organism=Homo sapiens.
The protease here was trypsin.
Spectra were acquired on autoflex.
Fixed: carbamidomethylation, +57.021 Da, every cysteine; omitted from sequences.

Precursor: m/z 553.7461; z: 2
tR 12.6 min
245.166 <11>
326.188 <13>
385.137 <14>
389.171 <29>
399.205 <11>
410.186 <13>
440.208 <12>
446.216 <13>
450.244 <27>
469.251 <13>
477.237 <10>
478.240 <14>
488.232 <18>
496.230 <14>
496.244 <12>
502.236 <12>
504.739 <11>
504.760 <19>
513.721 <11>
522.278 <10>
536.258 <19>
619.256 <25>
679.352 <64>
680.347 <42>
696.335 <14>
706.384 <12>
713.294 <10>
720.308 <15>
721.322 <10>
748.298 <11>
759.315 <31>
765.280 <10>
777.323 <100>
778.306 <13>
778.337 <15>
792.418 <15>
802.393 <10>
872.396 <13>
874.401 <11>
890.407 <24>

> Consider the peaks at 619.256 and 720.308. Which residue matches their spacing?
A residue mass of 101.048, that of threonine (T), matches the observed gap of 101.052.

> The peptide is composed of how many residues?
Length: 10 residues.

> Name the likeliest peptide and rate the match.
DTLGTAHS(ph)PK 99%

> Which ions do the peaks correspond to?
- y5, 619.26
- y6, 720.31
- y7, 777.32
- y8, 890.41
- y9 2+, 496.23
- b5, 488.23
- y4-H3PO4, 450.24
- y7-H3PO4, 679.35
- y7-H2O, 759.32
- y8-H2O, 872.40
- parent-H3PO4 2+, 504.76

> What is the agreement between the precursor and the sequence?
By calculation the m/z is 553.7475, which means an error of -2.6 ppm.

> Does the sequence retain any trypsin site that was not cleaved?
Zero missed sites.

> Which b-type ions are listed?
b5.

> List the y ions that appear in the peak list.
y5, y6, y7, y8 and y9.